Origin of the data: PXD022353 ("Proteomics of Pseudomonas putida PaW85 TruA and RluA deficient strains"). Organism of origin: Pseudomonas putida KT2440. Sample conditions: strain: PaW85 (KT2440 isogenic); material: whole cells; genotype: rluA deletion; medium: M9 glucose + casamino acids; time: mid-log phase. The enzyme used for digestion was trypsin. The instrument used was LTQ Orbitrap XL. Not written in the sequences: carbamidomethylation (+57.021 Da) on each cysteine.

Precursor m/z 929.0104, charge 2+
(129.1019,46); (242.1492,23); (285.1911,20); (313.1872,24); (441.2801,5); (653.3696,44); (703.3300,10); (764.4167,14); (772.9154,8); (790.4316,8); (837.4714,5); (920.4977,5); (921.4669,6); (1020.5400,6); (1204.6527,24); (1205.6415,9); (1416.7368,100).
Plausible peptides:
1. LAGAKPDAIVMHPGPINR: 0.90
Modified residues: none | Explained intensity: 82% | Cleavages seen: 8 of 17 | Protein match: Aspartate carbamoyltransferase catalytic subunit (pyrB, Q88D30) | Taxon: Pseudomonas putida | Neutral mass: 1856.006 Da
Fragment ions: y7 = 790.43, y8 = 921.47, y9 = 1020.54, y13 = 1416.74, y14++ = 772.92, b3 = 242.15, b4 = 313.19, b5 = 441.28, b7 = 653.37, b9 = 837.47, b12 = 1204.65, y14-NH3++ = 764.42, a4 = 285.19, precursor-NH3++ = 920.50